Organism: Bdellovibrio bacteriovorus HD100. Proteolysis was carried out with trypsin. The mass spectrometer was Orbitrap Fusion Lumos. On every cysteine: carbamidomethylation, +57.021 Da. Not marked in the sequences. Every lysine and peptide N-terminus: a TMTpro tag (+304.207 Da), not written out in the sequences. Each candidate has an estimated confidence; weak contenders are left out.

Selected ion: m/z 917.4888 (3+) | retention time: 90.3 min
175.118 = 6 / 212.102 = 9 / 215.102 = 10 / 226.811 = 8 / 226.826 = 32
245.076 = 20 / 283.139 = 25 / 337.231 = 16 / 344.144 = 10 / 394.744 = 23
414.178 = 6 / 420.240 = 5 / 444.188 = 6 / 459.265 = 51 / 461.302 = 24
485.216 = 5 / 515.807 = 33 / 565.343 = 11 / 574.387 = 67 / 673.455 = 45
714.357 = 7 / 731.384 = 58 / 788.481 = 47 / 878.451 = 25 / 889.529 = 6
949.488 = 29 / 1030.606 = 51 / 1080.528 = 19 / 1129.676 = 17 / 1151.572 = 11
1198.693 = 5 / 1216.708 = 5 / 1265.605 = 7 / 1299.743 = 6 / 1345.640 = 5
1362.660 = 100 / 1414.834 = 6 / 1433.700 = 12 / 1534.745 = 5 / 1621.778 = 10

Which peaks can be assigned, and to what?
175.12 is y(1)+, 212.10 is internal PN, 215.10 is internal VD, 245.08 is internal DE, 283.14 is internal APN, 344.14 is internal VDE, 414.18 is internal PNAM, 444.19 is internal PSMQ, 461.30 is b(2)+, 485.22 is internal PNAMA, 574.39 is b(3)+, 673.46 is b(4)+, 714.36 is y(6)-NH3+, 731.38 is y(6)+, 788.48 is b(5)+, 878.45 is y(7)+, 949.49 is y(8)+, 1030.61 is b(7)+, 1080.53 is y(9)+, 1129.68 is b(8)+, 1151.57 is y(10)+, 1198.69 is b(9)-H2O+, 1216.71 is b(9)+, 1265.61 is y(11)+, 1299.74 is b(10)-H2O+, 1345.64 is y(12)-NH3+, 1362.66 is y(12)+, 1433.70 is y(13)+, 1534.75 is y(14)+, 1621.78 is y(15)+

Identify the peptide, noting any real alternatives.
GVIVDELVSTAPNAMAFPSMQIR, probability 0.99

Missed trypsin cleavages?
No, none.

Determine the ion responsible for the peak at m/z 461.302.
Peak at m/z 461.302, assigned b(2)+: the first 2 residues (GV), charge 1+.

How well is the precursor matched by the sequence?
Calculated m/z: 917.4895; error: -0.8 ppm.

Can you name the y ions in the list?
y1, y6, y7, y8, y9, y10, y11, y12, y13, y14 and y15.